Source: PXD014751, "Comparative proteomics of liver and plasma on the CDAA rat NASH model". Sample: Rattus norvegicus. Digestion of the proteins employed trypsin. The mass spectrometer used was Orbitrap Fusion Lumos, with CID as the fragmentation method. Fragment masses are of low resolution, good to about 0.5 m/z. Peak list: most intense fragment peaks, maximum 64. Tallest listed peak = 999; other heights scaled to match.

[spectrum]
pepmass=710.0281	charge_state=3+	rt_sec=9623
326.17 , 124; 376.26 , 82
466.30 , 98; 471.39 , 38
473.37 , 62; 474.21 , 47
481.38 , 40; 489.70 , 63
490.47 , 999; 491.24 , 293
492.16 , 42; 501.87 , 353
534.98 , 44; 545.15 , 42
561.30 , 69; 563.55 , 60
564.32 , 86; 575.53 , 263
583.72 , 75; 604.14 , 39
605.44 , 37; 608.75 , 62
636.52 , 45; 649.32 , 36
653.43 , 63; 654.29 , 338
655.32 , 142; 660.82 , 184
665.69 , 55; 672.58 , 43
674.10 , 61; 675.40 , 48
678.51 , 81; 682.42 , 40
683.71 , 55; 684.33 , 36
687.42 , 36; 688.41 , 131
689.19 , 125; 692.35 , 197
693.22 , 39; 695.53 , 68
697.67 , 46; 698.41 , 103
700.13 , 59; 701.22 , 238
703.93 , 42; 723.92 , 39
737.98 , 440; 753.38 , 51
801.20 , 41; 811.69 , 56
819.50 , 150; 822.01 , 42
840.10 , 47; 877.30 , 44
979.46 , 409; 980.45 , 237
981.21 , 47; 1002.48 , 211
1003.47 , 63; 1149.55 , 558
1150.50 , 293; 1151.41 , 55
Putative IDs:
1) (+229.16)-QLGC(+57.02)QDAFPEVYDK(+229.16) (prob. 0.99)
Modifications: a TMT 6/10/11-plex tag on the N-terminus, carbamidomethylation on C4 and a TMT 6/10/11-plex tag on K14; Elemental formula: C89[13C]8H148N20[15N]2O29S; Theoretical neutral mass: 2127.0712 Da; Bonds covered: 8 of 13; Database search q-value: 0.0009; Protein: Delta(24)-sterol reductase (Dhcr24, Q5BQE6); Organism: Rattus norvegicus; Residues whose order the peaks leave open: Q1-L2, G3-D6, P9-E10
Ions assigned: 376.26 = y1 | 654.29 = y3 | 753.38 = y4 | 979.46 = y6 | 490.47 = y6++ | 471.39 = b2 | 466.30 = b6++ | 1002.48 = b7 | 501.87 = b7++ | 1149.55 = b8 | 575.53 = b8++ | 737.98 = b11++ | 819.50 = b12++ | 473.37 = y2-H2O | 688.41 = b4 or b10++ | 655.32 = y3 isotope | 980.45 = y6 isotope | 1003.47 = b7 isotope | 1150.50 = b8 isotope